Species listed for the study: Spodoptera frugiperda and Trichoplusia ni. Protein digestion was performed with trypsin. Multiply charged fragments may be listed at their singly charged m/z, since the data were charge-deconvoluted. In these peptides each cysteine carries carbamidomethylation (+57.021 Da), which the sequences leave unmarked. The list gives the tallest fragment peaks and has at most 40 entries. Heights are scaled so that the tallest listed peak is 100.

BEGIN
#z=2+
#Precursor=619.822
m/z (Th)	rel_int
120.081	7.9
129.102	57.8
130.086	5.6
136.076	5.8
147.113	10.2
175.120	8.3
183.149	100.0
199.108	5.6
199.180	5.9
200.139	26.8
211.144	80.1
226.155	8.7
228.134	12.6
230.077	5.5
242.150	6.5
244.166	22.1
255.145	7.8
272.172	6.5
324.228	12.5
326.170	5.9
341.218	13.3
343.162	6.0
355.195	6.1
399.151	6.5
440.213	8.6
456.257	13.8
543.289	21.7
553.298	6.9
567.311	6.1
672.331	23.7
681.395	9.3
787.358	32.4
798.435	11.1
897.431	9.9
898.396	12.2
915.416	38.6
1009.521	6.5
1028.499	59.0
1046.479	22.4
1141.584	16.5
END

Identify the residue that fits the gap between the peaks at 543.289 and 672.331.
Difference 129.042, in line with glutamate (E) (residue mass 129.043).

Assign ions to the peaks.
175.120 = y1, 272.172 = y2, 456.257 = y4, 543.289 = y5, 672.331 = y6, 787.358 = y7, 915.416 = y8, 1028.499 = y9, 1141.584 = y10, 211.144 = b2, 324.228 = b3, 567.311 = b5, 255.145 = y2-NH3, 898.396 = y8-NH3, 183.149 = a2, 242.150 = internal LQ

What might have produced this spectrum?
PLLQDESPSPR
ID confidence: 99%
Runners-up: nothing close

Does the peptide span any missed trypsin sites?
No, none.